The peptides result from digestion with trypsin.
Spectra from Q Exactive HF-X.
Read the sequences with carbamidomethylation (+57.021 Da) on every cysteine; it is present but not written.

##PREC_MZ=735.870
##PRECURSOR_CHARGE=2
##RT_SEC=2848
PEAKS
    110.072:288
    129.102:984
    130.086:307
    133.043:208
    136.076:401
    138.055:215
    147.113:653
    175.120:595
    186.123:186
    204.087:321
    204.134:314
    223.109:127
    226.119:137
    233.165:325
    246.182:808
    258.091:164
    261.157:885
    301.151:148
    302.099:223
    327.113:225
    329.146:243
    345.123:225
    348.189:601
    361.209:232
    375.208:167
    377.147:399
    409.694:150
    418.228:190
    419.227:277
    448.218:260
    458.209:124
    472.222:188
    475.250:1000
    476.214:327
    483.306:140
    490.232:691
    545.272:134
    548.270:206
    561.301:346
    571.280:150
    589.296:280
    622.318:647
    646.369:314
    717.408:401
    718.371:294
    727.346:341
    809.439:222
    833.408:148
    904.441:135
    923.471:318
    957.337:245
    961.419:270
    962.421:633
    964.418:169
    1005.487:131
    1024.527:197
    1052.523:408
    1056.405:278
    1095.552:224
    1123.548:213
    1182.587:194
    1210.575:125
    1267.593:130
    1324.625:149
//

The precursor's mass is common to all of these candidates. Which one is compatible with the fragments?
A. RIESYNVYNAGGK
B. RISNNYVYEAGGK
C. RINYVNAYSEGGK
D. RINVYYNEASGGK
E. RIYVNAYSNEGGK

Option D, RINVYYNEASGGK.

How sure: 0.99
Labelled peaks: y1-H2O 129.102, y3 261.157, y1 147.113, y4 348.189, b8 1052.523, Imm-Y 136.076, precursor-NH3^2 727.346, b7 923.471, b5 646.369, y2 204.134, y1-NH3 130.086, y5 419.227, b6 809.439, b9 1123.548, y6 548.270, a8 1024.527, a10 1182.587, y2-H2O 186.123, b12 1324.625, b4 483.306, b11 1267.593, b10 1210.575